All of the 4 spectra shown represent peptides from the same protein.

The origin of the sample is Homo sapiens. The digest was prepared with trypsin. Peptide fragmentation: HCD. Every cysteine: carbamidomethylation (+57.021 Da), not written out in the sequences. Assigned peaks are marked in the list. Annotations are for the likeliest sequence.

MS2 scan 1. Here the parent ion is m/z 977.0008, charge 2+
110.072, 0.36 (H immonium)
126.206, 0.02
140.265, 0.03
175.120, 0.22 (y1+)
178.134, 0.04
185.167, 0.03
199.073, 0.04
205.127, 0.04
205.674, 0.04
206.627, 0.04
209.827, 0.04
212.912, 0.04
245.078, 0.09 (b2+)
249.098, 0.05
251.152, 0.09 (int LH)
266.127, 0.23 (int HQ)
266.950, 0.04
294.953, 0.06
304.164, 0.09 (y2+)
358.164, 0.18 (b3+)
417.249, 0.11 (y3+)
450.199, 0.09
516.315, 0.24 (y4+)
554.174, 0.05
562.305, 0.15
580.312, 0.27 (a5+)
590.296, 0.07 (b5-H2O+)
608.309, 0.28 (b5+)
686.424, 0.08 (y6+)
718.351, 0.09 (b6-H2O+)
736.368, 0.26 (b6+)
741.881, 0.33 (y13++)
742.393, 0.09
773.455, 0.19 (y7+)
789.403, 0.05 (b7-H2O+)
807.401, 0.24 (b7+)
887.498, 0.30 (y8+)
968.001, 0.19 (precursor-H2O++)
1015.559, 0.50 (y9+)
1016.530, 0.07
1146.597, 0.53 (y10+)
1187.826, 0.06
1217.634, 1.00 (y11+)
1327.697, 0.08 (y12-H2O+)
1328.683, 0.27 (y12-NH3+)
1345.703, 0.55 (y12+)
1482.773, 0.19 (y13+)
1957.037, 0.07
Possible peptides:
1. EN[Deamidated]LLHQAMQNSGIVLER (secure, 99%)

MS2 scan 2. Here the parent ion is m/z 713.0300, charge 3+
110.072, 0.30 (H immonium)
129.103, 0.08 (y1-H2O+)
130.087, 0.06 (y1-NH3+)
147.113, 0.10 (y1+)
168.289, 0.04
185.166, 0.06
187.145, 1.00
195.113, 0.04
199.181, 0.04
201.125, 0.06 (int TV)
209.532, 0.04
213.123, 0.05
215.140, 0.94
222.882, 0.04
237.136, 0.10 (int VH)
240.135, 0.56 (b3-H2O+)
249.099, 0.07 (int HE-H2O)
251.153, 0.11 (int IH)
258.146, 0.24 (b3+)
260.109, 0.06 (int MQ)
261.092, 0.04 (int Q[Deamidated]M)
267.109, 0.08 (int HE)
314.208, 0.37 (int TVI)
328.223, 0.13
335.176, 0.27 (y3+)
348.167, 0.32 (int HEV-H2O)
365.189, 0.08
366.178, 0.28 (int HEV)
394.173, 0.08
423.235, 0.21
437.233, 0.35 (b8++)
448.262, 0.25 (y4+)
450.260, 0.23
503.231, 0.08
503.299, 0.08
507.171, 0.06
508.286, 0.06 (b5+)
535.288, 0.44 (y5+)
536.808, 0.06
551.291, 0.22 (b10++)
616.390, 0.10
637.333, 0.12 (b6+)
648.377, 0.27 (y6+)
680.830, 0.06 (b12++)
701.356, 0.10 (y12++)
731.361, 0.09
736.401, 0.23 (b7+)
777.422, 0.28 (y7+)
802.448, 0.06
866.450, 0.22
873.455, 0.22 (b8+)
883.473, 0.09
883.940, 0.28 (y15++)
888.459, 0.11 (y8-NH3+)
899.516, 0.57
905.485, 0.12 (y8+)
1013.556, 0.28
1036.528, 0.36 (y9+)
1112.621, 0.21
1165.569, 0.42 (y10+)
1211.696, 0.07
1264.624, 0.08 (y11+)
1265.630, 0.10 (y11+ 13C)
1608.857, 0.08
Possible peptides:
1. GTVIHEVHVQ[Deamidated]MQELSLGMK (probable, 90%)

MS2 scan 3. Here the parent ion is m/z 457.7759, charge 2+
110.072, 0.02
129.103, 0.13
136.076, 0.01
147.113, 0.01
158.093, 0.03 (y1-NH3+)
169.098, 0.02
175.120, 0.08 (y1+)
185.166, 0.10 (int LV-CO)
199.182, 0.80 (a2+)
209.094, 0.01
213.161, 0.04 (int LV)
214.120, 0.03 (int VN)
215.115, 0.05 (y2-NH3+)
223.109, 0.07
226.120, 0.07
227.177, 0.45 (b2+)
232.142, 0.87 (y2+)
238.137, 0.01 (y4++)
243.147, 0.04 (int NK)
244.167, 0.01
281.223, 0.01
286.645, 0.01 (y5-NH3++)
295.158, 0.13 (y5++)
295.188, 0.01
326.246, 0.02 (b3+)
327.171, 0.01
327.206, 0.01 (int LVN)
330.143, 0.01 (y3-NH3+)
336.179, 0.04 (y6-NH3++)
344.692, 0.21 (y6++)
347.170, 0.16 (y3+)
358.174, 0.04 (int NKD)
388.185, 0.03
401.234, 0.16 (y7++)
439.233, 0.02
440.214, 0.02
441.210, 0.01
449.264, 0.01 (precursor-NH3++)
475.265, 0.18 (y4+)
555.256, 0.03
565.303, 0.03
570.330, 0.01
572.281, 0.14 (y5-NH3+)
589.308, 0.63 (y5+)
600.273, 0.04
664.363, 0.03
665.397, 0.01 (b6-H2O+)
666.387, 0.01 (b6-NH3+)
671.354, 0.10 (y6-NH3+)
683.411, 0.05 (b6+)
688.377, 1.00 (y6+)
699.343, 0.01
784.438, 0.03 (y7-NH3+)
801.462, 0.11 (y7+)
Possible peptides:
1. LLVNKDGR (secure, 99%)

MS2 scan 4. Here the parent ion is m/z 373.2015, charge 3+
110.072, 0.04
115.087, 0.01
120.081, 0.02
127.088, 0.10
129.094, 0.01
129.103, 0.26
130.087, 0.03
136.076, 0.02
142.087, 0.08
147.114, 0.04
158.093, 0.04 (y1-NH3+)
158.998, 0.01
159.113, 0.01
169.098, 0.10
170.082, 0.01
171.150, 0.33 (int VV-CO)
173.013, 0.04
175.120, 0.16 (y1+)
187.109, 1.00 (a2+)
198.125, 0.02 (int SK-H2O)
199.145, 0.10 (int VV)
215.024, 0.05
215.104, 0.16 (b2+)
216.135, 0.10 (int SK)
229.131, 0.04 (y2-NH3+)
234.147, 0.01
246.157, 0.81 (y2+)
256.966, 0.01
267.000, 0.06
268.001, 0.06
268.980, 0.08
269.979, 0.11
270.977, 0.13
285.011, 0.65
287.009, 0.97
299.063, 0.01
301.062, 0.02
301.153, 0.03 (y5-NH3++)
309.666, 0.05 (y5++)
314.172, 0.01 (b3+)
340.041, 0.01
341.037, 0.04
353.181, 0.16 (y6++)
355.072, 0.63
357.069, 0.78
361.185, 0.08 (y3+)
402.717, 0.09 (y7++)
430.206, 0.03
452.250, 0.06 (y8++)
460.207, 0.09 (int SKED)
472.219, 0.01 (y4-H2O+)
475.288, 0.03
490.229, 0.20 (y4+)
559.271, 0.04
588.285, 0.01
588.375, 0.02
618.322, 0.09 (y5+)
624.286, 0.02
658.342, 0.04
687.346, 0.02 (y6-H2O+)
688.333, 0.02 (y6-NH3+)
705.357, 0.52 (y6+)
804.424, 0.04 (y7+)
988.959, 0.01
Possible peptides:
1. DVVVSKEDAR (secure, 99%)

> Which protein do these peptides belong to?
Transcription factor E4F1 (E4F1, Q66K89).

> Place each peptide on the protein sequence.
LLVNKDGR (184-191), DVVVSKEDAR (284-293), GTVIHEVHVQMQELSLGMK (329-347), ENLLHQAMQNSGIVLER (368-384).

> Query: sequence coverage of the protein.
54 out of 784 residues (7%).